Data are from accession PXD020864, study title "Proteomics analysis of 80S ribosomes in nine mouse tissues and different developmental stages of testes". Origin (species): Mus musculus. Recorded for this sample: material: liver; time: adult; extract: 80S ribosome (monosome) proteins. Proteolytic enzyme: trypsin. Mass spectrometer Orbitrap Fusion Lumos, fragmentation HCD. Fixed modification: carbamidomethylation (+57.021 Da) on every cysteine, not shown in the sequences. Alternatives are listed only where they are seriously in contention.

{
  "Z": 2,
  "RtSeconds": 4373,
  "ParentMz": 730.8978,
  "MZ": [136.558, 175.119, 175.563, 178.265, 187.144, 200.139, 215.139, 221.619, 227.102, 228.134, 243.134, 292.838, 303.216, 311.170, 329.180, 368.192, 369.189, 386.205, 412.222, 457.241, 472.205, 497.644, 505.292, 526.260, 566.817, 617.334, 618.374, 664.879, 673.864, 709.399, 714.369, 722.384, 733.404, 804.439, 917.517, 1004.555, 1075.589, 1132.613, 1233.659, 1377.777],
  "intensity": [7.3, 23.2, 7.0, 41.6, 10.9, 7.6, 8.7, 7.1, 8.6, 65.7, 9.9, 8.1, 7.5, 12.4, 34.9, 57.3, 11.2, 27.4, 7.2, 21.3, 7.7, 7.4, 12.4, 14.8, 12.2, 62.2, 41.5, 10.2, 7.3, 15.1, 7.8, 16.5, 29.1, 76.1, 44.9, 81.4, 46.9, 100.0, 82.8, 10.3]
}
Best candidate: [Carbamyl]-AITGASLADIMAKR
Confidence in the match: 0.90
Mass error: -0.4 ppm
Backbone bonds with an ion: 11 of 13
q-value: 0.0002
Taxon: Mus musculus
Order taken from the database: A1-I2, M11-A12
Peak annotations: y1+ at 175.119, IT-CO internal at 187.144, a2+ at 200.139, IT internal at 215.139, b2+ at 228.134, y2+ at 303.216, b3-H2O+ at 311.170, b3+ at 329.180, b4-H2O+ at 368.192, b4+ at 386.205, b5+ at 457.241, y4+ at 505.292, b6-H2O+ at 526.260, y11++ at 566.817, y12++ at 617.334, y5+ at 618.374, y13-H2O++ at 664.879, precursor-NH3++ at 722.384, y6+ at 733.404, y7+ at 804.439, y8+ at 917.517, y9+ at 1004.555, y10+ at 1075.589, y11+ at 1132.613, y12+ at 1233.659